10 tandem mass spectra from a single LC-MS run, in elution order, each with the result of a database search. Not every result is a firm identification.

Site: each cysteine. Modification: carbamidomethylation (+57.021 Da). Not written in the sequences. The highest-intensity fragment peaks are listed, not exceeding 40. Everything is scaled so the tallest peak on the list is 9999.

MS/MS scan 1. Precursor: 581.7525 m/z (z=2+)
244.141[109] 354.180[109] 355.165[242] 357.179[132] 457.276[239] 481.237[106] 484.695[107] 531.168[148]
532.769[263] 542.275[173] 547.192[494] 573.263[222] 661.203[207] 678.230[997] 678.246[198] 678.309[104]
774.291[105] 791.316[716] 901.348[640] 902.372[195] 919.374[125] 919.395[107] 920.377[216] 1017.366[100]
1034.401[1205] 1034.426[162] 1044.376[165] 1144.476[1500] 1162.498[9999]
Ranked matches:
1. KDQIMY(ph)ER | high, 99%
Annotation:
354.180,b3-H2O
357.179,internal DQI
547.192,y3
661.203,y4-NH3
678.230,y4
774.291,y5-NH3
791.316,y5
919.374,y6
1017.366,y7-NH3
1034.401,y7
1162.498,precursor

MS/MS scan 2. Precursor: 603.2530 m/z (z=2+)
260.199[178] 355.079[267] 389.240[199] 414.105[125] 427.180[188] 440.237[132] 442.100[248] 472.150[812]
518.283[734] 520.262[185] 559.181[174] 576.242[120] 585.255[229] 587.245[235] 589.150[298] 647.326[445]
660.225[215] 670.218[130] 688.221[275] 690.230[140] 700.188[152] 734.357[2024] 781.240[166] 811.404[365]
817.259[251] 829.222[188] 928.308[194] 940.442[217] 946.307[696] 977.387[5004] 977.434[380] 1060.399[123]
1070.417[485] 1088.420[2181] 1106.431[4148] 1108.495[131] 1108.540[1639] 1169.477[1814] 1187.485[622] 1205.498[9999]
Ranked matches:
1. VEY(ph)SEEELK | high, 99%
Annotation:
260.199,y2
389.240,y3
472.150,b3
518.283,y4
559.181,b4
647.326,y5
660.225,a5
670.218,b5-H2O
688.221,b5
734.357,y6
817.259,b6
946.307,b7
977.387,y7
1088.420,y8-H2O
1106.431,y8
1205.498,precursor

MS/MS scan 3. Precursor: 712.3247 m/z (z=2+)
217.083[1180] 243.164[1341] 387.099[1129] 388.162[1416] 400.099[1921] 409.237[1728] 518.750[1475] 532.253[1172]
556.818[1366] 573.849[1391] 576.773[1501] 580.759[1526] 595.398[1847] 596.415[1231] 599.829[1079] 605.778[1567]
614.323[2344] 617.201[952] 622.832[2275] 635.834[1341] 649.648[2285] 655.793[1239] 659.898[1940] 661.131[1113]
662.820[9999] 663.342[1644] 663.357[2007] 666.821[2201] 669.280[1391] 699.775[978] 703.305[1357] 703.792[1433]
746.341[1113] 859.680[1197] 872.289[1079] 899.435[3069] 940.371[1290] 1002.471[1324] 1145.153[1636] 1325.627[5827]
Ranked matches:
1. LCNHPALIY(ph)DK | fairly high, 90%
Annotation:
388.162,b3
518.750,y8++
655.793,y10++
663.342,precursor-H3PO4++
899.435,y7

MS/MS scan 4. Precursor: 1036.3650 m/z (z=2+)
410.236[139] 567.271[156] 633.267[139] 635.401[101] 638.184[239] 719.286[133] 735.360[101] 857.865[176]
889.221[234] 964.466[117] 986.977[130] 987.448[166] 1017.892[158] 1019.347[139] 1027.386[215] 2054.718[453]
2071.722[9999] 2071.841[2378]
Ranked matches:
1. GHMCY(ph)CCPEMVEYQK | low, 60%
2. none of these | low, 40%
Annotation:
567.271,y4
638.184,b9++
889.221,b6
2071.722,precursor

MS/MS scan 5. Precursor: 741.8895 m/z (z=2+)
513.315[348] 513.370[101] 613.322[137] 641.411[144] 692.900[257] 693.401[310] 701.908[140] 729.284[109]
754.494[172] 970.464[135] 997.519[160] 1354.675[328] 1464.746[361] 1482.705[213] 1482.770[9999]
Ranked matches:
1. KEDLY(ph)LKPIQR | fairly high, 90%
Annotation:
513.315,y4
613.322,y9++
641.411,y5
692.900,precursor-H3PO4++
693.401,precursor-H3PO4++ iso1
729.284,b5
754.494,y6
970.464,b7
997.519,y7
1354.675,y10
1482.770,precursor

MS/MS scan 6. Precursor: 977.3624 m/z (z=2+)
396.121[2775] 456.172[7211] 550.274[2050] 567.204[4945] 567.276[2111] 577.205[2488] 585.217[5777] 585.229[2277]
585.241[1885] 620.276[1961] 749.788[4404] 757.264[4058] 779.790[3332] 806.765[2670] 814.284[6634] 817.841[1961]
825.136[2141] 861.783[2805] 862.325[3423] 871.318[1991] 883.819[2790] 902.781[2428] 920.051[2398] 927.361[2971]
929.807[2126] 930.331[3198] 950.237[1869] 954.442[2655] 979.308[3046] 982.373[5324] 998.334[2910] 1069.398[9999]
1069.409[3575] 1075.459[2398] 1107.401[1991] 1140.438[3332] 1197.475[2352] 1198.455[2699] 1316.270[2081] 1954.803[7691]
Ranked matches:
1. (pyro)-QTGGEEGDGASGY(ph)DAYWK | low, 55%
2. (pyro)-QTGGEEGDGASGYDAY(ph)WK | very low, 35%
Annotation (top candidate):
456.172,b5
550.274,y4-NH3
567.204,b6-H2O
585.217,b6
749.788,y13++
757.264,b8
814.284,b9
862.325,y16-H2O++
871.318,y16++
982.373,y7
1069.398,y8
1140.438,y9
1197.475,y10

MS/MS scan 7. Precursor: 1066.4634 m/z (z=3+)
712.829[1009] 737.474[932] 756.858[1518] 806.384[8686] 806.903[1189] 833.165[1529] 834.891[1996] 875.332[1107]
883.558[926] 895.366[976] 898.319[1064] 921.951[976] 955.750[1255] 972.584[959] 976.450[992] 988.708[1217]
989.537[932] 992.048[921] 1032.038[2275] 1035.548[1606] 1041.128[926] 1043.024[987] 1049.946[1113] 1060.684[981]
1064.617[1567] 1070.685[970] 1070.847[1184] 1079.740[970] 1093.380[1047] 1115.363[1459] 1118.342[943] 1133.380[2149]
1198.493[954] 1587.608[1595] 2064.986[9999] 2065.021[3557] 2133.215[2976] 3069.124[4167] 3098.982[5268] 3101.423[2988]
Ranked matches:
1. YTELPHGAISEDQAVGPADIPCDS(ph)TGQTST | very low, 20%
2. YTELPHGAISEDQAVGPADIPCDSTGQTS(ph)T | very low, 20%
3. YTELPHGAISEDQAVGPADIPCDST(ph)GQTST | very low, 10%
4. YTELPHGAISEDQAVGPADIPCDSTGQT(ph)ST | very low, 10%
5. none of these | low, 40%
Annotation (top candidate):
712.829,b13-NH3++
756.858,b14++
806.384,b15++
834.891,b16++
976.450,b19++
1115.363,y10-H2O
1133.380,y10
2064.986,b20

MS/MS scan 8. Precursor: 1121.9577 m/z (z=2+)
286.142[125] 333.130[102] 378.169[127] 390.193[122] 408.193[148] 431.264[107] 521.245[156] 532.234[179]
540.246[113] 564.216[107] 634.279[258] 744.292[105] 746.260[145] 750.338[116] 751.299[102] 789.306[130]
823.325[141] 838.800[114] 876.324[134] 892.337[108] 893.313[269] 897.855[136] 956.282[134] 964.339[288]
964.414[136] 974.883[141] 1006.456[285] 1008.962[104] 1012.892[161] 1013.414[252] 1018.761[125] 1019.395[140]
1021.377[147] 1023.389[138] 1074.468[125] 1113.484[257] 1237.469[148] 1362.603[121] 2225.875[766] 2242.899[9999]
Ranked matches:
1. AFTEANDGSLCLAMEY(ph)GGEK | fairly high, 90%
Annotation:
390.193,y4
634.279,b6
789.306,b8-NH3
876.324,b9-NH3
893.313,y7
897.855,y16++
964.339,y8
1006.456,b10
1012.892,y18++
1237.469,y10
2242.899,precursor

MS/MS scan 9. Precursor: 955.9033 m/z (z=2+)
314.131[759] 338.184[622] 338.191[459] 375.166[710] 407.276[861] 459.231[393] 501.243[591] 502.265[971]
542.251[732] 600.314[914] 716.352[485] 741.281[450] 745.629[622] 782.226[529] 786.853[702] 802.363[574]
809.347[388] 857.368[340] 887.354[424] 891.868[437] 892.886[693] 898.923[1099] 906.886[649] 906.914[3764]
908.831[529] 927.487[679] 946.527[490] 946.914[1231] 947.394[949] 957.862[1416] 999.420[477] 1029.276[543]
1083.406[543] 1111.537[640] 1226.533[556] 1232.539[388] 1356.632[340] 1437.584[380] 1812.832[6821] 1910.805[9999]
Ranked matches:
1. AGLSEEDDS(ph)LVDVYYR | fairly high, 85%
2. none of these | very low, 15%
Annotation:
338.184,y2
501.243,y3
600.314,y4
891.868,y14++
906.914,precursor-H3PO4++
927.487,y7
946.914,precursor-H2O++
947.394,precursor-NH3++
999.420,b10-H3PO4
1111.537,y9-H3PO4
1910.805,precursor

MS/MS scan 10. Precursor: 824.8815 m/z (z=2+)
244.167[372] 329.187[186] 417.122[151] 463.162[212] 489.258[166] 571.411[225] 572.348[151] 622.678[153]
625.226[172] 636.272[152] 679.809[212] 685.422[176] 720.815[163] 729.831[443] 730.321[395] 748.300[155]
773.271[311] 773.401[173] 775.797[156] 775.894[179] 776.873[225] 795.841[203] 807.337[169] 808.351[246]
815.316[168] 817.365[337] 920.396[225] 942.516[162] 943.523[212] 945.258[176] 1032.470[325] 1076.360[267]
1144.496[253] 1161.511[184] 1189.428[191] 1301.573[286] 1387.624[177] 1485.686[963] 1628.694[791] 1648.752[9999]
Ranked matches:
1. YPNIELSY(ph)EVVDK | medium, 70%
2. YPNIELS(ph)YEVVDK | very low, 20%
Annotation (top candidate):
775.894,precursor-H3PO4++
815.316,y6-NH3
1032.470,y8
1144.496,y9-NH3
1161.511,y9
1387.624,b11
1485.686,y12
1648.752,precursor

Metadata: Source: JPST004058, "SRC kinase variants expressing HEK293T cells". The biological source of the sample is Homo sapiens. The sample: strain: HEK293T; material: cell lysate; extract: TiO2 phosphopeptide enrichment. Enzyme: trypsin.